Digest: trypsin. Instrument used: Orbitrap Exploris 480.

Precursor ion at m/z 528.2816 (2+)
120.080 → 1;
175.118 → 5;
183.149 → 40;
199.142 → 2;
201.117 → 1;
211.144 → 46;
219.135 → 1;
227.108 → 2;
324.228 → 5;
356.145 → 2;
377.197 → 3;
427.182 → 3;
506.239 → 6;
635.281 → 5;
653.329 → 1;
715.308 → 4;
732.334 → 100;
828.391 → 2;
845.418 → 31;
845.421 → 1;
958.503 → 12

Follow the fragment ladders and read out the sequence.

The precursor's neutral mass is 1054.549 Da, given m/z 528.2816 and charge 2+.

y ions in order from the C-terminus, measured from water plus a proton (19.018):
y1 175.118: +156.100 = R
y3 377.197: +202.079 = a gap (could be A + M, or T + T, in either order)
y4 506.239: +129.042 = E
y5 635.281: +129.042 = E
y6 732.334: +97.053 = P
y7 845.418: +113.084 = L/I
y8 958.503: +113.085 = L/I
Difference between MH+ and the last y ion: 97.05 = P

We read the b series from the N-terminus, starting from a proton (1.007):
b2 211.144: +210.137 = a gap (could be L/I + P, in either order)
b3 324.228: +113.084 = L/I

These steps get as far as PLLPEE[202.079]R, leaving the gaps open. Mass does not tell L from I, so L stands for either.

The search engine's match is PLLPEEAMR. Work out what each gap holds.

202.079 Da is AM, whose residues add up to 202.078.
The whole peptide comes to 1054.548 Da, against 1054.549 measured.

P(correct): 0.99
Assigned peaks:
- 732.33: y6
- 211.14: b2
- 183.15: a2
- 845.42: y7
- 958.50: y8
- 506.24: y4
- 635.28: y5
- 324.23: b3
- 175.12: y1
- 715.31: y6-17
- 377.20: y3
- 427.18: int PEEA
- 828.39: y7-17
- 356.15: int PEE